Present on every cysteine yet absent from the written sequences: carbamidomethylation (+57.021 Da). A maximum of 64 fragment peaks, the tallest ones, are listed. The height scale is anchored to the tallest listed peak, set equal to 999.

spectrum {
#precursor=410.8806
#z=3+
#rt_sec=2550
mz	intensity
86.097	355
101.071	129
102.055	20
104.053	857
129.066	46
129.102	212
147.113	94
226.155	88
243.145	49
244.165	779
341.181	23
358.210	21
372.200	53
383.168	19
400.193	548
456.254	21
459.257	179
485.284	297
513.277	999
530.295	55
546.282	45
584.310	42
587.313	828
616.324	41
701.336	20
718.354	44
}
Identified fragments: 147.113 -> y1; 244.165 -> y2; 358.210 -> y3; 459.257 -> y4; 530.295 -> y5; 587.313 -> y6; 718.354 -> y7; 400.193 -> b3; 513.277 -> b4; 701.336 -> b6; 129.102 -> y1-H2O; 226.155 -> y2-H2O; 341.181 -> y3-NH3; 383.168 -> b3-NH3; 372.200 -> a3; 485.284 -> a4; 101.071 -> internal GA-CO; 129.066 -> internal GA; 86.097 -> L/I immonium; 102.055 -> E immonium; 104.053 -> M immonium
Candidate peptides:
  NRELMGATNPK, near certain, 99%
Calculated mass: 1229.6187 Da
Explained intensity: 97%
Source protein: Nucleoside diphosphate kinase (ndk, Q88PK1)
Species: Pseudomonas putida
Precursor neutral mass: 1229.620 Da
Stretches of unproven order: N1-E3

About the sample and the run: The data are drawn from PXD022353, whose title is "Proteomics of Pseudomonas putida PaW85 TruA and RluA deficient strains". Origin (species): Pseudomonas putida KT2440. The sample: strain: PaW85 (KT2440 isogenic); material: whole cells; genotype: truA deletion; medium: M9 glucose + casamino acids; time: mid-log phase. Peptides were produced with trypsin as the protease. The instrument used was LTQ Orbitrap XL.